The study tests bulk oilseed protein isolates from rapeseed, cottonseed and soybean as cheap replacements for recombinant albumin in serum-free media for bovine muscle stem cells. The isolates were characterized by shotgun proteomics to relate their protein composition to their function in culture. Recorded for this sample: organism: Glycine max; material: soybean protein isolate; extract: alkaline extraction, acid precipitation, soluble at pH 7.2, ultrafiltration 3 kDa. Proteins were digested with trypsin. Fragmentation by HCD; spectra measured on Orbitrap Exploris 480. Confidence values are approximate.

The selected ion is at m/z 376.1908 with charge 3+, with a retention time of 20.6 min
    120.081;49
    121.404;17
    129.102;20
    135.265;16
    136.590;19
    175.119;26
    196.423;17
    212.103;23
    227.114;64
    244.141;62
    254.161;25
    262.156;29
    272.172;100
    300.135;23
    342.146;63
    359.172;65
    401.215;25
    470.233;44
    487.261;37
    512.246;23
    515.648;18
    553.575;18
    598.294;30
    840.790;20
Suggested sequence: SRPEQQEPR - 0.99
Molecular formula: C45H75N17O17; Calculated mass: 1125.5527 Da; Error: -1.9 ppm; Explained intensity: 50%; Measured neutral mass: 1125.551 Da
Ions assigned: y2 = 272.172 | b2-NH3 = 227.114 | b2 = 244.141 | b4 = 470.233 | b5 = 598.294 | y1 = 175.119 | y2-H2O = 254.161 | y3 = 401.215 | y4-NH3 = 512.246 | y2^2 = 136.590